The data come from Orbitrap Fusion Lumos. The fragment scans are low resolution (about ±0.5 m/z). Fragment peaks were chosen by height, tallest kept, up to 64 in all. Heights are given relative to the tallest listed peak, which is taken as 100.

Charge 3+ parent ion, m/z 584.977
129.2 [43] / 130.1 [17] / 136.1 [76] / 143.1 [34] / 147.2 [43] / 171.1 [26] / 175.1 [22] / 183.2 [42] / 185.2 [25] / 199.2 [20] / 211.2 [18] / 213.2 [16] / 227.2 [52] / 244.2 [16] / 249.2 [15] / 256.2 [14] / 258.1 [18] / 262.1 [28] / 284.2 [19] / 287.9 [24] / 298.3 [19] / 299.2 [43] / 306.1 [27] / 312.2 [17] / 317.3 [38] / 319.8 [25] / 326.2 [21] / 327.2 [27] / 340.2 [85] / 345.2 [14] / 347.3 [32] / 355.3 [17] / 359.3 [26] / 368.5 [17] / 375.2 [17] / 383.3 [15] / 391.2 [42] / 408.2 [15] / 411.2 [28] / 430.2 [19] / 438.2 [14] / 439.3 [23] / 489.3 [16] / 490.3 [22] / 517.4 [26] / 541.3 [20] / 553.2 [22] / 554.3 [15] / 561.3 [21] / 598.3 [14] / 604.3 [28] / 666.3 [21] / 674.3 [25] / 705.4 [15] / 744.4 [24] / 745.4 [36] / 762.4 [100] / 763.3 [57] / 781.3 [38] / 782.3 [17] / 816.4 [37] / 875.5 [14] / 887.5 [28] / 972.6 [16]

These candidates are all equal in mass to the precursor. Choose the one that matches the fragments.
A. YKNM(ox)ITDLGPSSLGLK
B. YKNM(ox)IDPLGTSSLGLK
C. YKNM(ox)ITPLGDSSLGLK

YKNM(ox)IDPLGTSSLGLK, candidate B. Matched b and y fragment ions: 9 for A, 17 for B and 10 for C.

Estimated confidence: secure, 99%
Fragment annotation: 762.4 = y8 | 136.1 = imm(Y) | 763.3 = y8 13C | 129.2 = y1-H2O | 147.2 = y1 | 299.2 = y3-H2O | 391.2 = b6²⁺ | 781.3 = b6 | 317.3 = y3 | 604.3 = y6 | 517.4 = y5 | 674.3 = y13²⁺ | 553.2 = b4 | 666.3 = b5 | 782.3 = b6 13C | 972.6 = y10 | 705.4 = y7 | 875.5 = y9 | 438.2 = y9²⁺